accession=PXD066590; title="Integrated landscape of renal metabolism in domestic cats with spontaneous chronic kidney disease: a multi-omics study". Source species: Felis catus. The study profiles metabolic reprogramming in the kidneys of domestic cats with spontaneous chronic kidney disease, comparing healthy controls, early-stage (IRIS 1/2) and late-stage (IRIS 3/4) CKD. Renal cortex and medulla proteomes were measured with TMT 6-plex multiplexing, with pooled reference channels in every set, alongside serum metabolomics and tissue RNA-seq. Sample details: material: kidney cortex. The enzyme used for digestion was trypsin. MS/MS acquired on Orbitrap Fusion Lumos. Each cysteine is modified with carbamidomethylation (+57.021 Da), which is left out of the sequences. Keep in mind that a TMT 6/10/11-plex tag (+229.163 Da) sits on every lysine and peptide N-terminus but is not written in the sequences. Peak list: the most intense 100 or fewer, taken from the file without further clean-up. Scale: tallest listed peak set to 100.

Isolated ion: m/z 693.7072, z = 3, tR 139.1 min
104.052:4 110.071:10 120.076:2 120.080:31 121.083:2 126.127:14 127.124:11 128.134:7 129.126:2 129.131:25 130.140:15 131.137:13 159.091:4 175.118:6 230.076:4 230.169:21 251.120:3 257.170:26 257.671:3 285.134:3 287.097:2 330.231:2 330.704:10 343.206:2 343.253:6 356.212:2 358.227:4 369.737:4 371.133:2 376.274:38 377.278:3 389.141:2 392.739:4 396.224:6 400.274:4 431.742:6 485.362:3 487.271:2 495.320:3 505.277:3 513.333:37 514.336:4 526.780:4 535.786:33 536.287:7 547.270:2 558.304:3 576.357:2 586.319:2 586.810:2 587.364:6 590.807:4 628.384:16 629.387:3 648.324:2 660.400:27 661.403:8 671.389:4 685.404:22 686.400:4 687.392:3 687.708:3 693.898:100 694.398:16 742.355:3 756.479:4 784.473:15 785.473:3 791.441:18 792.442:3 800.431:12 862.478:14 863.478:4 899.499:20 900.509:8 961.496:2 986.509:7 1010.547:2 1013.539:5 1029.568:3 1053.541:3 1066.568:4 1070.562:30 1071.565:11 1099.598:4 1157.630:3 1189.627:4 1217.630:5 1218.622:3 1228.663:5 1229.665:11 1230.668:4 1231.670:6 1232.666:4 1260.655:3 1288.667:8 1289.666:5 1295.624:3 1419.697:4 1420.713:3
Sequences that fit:
1. LGLN[+0.9840]GVDNGFAMFHK [0.98]
PTMs: deamidation on N4; Molecular formula: C89[13C]8H149N21[15N]2O25S; Bond coverage: 13 of 14; Source protein: Acyl-coenzyme A oxidase (ACOX3, A0ABI7Z2U2); Position in protein: 251-265; Organism: Felis catus; Precursor neutral mass: 2078.100 Da; Order not fixed by the main ion series: L3-N4
Peak assignments:
376.274 y1
513.333 y2
257.170 y2++
660.400 y3
330.704 y3++
791.441 y4
396.224 y4++
862.478 y5
431.742 y5++
505.277 y6++
1066.568 y7
590.807 y8++
1295.624 y9
648.324 y9++
343.253 b1
400.274 b2
628.384 b4
685.404 b5
784.473 b6
899.499 b7
1013.539 b8
1070.562 b9
1217.630 b10
1288.667 b11
1419.697 b12
495.320 y2-H2O
1053.541 b9-NH3
485.362 a3
756.479 a6
687.708 prec-H2O+++
230.076 int(DN)
285.134 int(FH)
287.097 int(DNG)
104.052 Imm-M
110.071 Imm-H
120.080 Imm-F
230.169 tag ion
126.127 tag reporter
127.124 tag reporter
128.134 tag reporter
129.126 tag reporter
129.131 tag reporter
130.140 tag reporter
131.137 tag reporter
121.083 Imm-F isotope
257.671 y2++ isotope
377.278 y1 isotope
514.336 y2 isotope
629.387 b4 isotope
661.403 y3 isotope
785.473 b6 isotope
792.442 y4 isotope
863.478 y5 isotope
900.509 b7 isotope
1071.565 b9 isotope
1289.666 b11 isotope